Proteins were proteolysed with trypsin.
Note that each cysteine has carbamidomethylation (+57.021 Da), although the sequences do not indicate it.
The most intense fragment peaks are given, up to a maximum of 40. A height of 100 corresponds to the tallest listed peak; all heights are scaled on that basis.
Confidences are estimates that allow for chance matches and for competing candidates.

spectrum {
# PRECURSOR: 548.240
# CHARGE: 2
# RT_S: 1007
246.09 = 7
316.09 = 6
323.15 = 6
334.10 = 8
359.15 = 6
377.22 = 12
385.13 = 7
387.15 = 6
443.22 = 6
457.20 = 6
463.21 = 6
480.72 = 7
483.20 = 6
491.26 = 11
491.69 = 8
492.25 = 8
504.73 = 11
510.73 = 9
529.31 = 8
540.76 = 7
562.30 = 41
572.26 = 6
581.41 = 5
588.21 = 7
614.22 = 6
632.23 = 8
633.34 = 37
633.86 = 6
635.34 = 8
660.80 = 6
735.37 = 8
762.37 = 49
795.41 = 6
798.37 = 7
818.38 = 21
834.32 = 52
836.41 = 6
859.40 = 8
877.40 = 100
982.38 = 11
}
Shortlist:
* SMDEAANMVK (0.99)
Chemical formula: C43H74N12O17S2
Monoisotopic mass: 1094.4736 Da
Intensity explained: 49%
Backbone bonds with an ion: 6 of 9
Observed mass: 1094.465 Da
Residues whose order the peaks leave open: S1-M2, M8-K10
Explained peaks:
- y8, 877.40
- y7, 762.37
- y5, 562.30
- y6, 633.34
- y3, 377.22
- y4, 491.26
- b3, 334.10
- y8-H2O, 859.40
- int(DEAA), 387.15